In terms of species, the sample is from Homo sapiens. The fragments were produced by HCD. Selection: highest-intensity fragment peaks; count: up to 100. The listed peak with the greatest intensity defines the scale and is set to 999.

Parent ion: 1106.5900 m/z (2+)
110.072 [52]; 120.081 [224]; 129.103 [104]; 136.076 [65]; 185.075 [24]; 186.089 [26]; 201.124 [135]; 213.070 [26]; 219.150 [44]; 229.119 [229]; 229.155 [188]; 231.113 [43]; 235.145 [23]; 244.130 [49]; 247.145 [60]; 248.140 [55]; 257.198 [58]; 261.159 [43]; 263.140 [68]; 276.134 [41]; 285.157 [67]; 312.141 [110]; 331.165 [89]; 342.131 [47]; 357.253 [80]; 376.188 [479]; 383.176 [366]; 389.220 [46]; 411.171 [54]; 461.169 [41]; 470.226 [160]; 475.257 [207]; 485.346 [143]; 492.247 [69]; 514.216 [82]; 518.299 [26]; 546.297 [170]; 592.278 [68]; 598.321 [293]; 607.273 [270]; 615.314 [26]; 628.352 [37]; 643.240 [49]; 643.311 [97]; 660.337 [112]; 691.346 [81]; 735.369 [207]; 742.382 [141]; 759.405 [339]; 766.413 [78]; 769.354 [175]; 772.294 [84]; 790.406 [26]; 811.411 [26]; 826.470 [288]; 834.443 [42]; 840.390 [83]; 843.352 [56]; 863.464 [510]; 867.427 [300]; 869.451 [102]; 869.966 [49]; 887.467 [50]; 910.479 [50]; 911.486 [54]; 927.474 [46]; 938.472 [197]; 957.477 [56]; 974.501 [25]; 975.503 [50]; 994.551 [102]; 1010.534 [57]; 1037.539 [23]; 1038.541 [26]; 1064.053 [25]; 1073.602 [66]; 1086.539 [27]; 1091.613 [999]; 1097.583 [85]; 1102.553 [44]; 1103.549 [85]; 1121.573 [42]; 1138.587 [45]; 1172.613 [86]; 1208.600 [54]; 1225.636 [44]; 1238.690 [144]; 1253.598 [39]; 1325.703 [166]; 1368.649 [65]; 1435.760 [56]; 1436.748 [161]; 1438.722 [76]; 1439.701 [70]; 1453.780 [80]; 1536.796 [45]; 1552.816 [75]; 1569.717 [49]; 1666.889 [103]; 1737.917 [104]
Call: DLFVANVQSFPPAPEDKKPL
P(correct): 0.99
Also possible: none in contention
Chemical formula: C103H158N24O30
From protein: Beta-arrestin-1 (ARRB1, P49407)
Position in protein: 78-97
Stretches of unproven order: D1-L2, P12-A13, P14-D16, P19-L20
Peak assignments: 120.081 (imm(F)); 186.089 (int AN); 201.124 (a2); 219.150 (int FV-CO); 229.119 (b2); 229.155 (y2); 244.130 (int DK); 247.145 (int FV); 257.198 (int KK); 261.159 (int LF); 285.157 (int VAN); 342.131 (int PED); 357.253 (y3); 376.188 (b3); 470.226 (int PEDK); 475.257 (b4); 485.346 (y4); 492.247 (int PPAPE); 518.299 (a5); 546.297 (b5); 598.321 (int PEDKK); 607.273 (int PPAPED); 643.311 (b6-NH3); 660.337 (b6); 742.382 (b7-NH3); 759.405 (b7); 826.470 (y7); 869.451 (y16²⁺); 887.467 (b8); 910.479 (y17-NH3²⁺); 957.477 (b9-NH3); 974.501 (b9); 994.551 (y9); 1073.602 (y10-H2O); 1091.613 (y10); 1097.583 (precursor-H2O²⁺); 1103.549 (b10-H2O); 1121.573 (b10); 1238.690 (y11); 1325.703 (y12); 1435.760 (y13-H2O); 1436.748 (y13-NH3); 1453.780 (y13); 1552.816 (y14); 1666.889 (y15); 1737.917 (y16)